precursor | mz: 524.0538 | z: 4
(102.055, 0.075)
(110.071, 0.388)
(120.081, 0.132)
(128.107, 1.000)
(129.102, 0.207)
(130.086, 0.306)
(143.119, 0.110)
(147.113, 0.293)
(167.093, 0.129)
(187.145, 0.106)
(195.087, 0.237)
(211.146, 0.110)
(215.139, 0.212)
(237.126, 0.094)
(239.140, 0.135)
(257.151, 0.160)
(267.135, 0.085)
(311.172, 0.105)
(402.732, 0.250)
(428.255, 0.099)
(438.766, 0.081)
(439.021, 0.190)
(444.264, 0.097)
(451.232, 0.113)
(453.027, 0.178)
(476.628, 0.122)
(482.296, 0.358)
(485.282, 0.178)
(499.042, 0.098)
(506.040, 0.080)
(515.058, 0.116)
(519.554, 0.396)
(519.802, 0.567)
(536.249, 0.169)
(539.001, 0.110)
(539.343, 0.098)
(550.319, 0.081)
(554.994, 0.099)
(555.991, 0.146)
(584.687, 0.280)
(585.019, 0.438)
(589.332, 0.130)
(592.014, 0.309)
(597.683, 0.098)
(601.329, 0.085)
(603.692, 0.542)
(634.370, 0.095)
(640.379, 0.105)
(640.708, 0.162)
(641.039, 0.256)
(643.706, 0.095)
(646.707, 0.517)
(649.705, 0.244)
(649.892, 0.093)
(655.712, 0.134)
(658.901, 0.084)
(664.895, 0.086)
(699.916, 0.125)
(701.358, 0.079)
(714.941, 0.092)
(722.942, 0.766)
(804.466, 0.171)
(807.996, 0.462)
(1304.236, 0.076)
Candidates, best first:
1. (ac)-LEGHGLPANLPRRLVPPSK, probability 0.90
Formula: C94H157N29O25
Matched intensity: 64%
Protein: EH domain-containing protein 2 (EHD2, Q9NZN4)
Location: 517-535
Taxon: Homo sapiens
Residues the ladder does not order: P7-V15, P16-S18
Ion assignments: y(1) +K at 147.113, y(4) +PPS at 428.255, y(13)++ at 722.942, y(13)+++ at 482.296, y(15)++ +GL at 807.996, y(15)+++ at 539.001, y(16)+++ +H at 584.687, y(16)++++ at 438.766, y(17)+++ +G at 603.692, y(18)+++ +E at 646.707, y(18)++++ at 485.282, b(5) at 536.249, b(15)+++ at 555.991, b(18)+++ +PPS at 649.705, y(1)-H2O at 129.102, y(1)-NH3 at 130.086, b(2)-H2O at 267.135, a(1) at 128.107, a(2) at 257.151, p-H2O++++ at 519.554, p-NH3++++ at 519.802, internal GH-CO at 167.093, internal GH at 195.087, internal LP at 211.146, E immonium at 102.055, H immonium at 110.071, y(16)+++ iso1 at 585.019

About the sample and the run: Sample origin: Homo sapiens. Proteins were cut into peptides with trypsin. The method of fragmentation was HCD.